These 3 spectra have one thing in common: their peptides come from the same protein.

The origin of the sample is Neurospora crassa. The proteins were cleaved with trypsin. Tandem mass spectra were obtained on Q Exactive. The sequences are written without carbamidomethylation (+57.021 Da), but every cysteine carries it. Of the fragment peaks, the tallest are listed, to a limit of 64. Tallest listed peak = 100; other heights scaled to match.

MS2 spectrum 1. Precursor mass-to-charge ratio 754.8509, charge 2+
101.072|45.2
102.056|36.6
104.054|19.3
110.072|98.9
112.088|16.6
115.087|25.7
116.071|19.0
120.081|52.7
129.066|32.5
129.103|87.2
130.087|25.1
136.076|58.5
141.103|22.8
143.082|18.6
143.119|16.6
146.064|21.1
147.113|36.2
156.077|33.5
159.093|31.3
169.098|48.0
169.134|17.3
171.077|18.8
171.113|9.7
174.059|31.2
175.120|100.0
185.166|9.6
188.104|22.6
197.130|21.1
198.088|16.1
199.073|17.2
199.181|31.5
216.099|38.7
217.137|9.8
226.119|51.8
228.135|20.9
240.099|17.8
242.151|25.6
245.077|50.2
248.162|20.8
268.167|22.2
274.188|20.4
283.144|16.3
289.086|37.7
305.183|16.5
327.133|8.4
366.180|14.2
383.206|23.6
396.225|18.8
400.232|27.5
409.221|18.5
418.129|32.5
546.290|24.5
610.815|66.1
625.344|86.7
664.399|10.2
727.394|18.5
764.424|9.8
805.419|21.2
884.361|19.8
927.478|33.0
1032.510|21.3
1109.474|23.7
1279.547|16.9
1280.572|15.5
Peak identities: 175.12 y1 +R; 400.23 y3 +PQ; 625.34 y5 +PQ; 546.29 y8^2 +FYR; 610.82 y9^2 +E; 174.06 b1 +[Acetyl]-M; 289.09 b2 +D; 418.13 b3 +E; 884.36 b6 +FYR; 1109.47 b8 +PQ; 383.21 y3-NH3; 764.42 y6-NH3; 927.48 y7-NH3; 146.06 a1; 101.07 Q immonium; 102.06 E immonium; 104.05 M immonium; 112.09 R-NH3 immonium; 120.08 F immonium; 136.08 Y immonium
Peptide candidates:
1. [Acetyl]-MDEFYRPQPQR | 0.99

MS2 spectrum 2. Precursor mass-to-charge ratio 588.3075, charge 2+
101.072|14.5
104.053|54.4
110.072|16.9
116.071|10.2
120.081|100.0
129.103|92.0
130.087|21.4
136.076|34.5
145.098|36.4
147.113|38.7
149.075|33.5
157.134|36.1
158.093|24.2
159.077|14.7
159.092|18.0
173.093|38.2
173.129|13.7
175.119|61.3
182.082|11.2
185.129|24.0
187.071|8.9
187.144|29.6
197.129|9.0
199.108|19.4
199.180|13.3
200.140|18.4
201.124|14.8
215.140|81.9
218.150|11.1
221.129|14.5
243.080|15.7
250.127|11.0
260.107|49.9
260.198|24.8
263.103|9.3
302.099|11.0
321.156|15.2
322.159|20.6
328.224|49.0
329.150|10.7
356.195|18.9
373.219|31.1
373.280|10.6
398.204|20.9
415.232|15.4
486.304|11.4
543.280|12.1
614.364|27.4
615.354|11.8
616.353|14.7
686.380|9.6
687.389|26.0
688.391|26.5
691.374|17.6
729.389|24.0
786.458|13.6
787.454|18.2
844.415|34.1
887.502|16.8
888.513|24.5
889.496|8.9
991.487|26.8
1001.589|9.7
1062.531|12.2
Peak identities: 175.12 y1 +R; 373.22 y3 +PT; 486.30 y4 +L; 614.36 y5 +Q; 729.39 y6 +D; 844.42 y7 +D; 991.49 y8 +F; 1062.53 y9 +A; 185.13 b2 +LA; 158.09 y1-NH3; 356.20 y3-NH3; 157.13 a2; 101.07 Q immonium; 120.08 F immonium
Peptide candidates:
1. LAFDDQLPTR | 0.99

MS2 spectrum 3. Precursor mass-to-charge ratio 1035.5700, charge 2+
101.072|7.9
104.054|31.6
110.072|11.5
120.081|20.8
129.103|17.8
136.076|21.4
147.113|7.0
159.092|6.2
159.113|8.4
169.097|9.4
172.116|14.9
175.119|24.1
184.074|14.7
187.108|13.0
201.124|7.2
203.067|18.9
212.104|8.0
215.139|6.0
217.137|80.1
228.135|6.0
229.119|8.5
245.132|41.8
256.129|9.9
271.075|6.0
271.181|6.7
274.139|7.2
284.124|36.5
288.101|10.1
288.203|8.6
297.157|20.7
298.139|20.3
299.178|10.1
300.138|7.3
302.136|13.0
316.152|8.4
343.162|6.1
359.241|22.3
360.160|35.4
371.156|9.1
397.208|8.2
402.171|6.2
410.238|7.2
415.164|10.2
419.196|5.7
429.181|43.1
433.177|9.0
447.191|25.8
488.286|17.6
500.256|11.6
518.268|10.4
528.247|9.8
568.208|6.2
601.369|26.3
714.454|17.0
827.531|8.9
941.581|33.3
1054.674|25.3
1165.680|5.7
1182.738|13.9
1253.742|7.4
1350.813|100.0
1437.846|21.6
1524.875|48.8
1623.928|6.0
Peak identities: 175.12 y1 +R; 288.20 y2 +L; 359.24 y3 +A; 488.29 y4 +E; 601.37 y5 +I; 714.45 y6 +I; 827.53 y7 +L; 941.58 y8 +N; 1054.67 y9 +I; 1350.81 y12 +PAQ; 1437.85 y13 +S; 1524.88 y14 +S; 1623.93 y15 +V; 245.13 b2 +MI; 360.16 b3 +D; 447.19 b4 +S; 271.18 y2-NH3; 429.18 b4-H2O; 528.25 b5-H2O; 217.14 a2; 419.20 a4; 159.11 SV-CO internal; 169.10 PA internal; 187.11 SV internal; 201.12 ID-CO internal; 203.07 DS internal; 228.14 IN internal; 229.12 ID internal; 256.13 SPA internal; 274.14 SVS internal; 284.12 DSV-H2O internal; 297.16 PAQ internal; 298.14 IDS-H2O internal; 302.14 DSV internal; 316.15 IDS internal; 343.16 SSPA internal; 410.24 PAQI internal; 101.07 Q immonium; 104.05 M immonium
Peptide candidates:
1. MIDSVSSPAQINLIIEALR | 0.99

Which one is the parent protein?
PUM-HD domain-containing protein (NCU16560, V5IR29).

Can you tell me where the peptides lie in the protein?
MDEFYRPQPQR (1-11), LAFDDQLPTR (174-183), MIDSVSSPAQINLIIEALR (674-692).

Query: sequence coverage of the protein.
The sequence coverage is 40 of 992 residues, equal to 4%.